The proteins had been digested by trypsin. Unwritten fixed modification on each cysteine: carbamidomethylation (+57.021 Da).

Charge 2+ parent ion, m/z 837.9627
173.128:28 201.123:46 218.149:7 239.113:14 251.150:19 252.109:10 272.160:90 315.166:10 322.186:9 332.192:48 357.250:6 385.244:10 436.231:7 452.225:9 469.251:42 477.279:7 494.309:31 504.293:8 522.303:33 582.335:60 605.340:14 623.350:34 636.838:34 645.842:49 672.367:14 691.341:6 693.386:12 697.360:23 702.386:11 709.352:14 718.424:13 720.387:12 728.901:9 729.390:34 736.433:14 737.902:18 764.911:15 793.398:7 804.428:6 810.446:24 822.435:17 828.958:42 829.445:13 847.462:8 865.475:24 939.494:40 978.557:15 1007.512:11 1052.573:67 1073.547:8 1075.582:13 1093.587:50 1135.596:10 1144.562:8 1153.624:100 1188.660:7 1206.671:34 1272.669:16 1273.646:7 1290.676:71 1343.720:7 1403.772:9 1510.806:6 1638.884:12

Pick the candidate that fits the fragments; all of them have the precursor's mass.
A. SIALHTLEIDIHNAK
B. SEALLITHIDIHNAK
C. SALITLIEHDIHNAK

SIALHTLEIDIHNAK, option A.

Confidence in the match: very strong, 99%
Peak labels: 218.15 [y2], 332.19 [y3], 469.25 [y4], 582.34 [y5], 697.36 [y6], 810.45 [y7], 939.49 [y8], 1052.57 [y9], 1153.62 [y10], 1290.68 [y11], 645.84 [y11(2+)], 1403.77 [y12], 702.39 [y12(2+)], 737.90 [y13(2+)], 201.12 [b2], 272.16 [b3], 385.24 [b4], 522.30 [b5], 623.35 [b6], 736.43 [b7], 865.48 [b8], 978.56 [b9], 1093.59 [b10], 1206.67 [b11], 1343.72 [b12], 672.37 [b12(2+)], 729.39 [b13(2+)], 764.91 [b14(2+)], 315.17 [y3-NH3], 452.23 [y4-NH3], 1272.67 [y11-H2O], 1273.65 [y11-NH3], 636.84 [y11-H2O(2+)], 693.39 [y12-H2O(2+)], 728.90 [y13-H2O(2+)], 504.29 [b5-H2O], 605.34 [b6-H2O], 718.42 [b7-H2O], 847.46 [b8-H2O], 1075.58 [b10-H2O], 1188.66 [b11-H2O], 720.39 [b13-H2O(2+)], 1510.81 [b14-H2O], 173.13 [a2], 357.25 [a4], 494.31 [a5], 828.96 [prec-H2O(2+)], 829.45 [prec-NH3(2+)], 239.11 [int. HT], 251.15 [int. LH], 252.11 [int. HN], 322.19 [int. ALH], 436.23 [int. IHNA]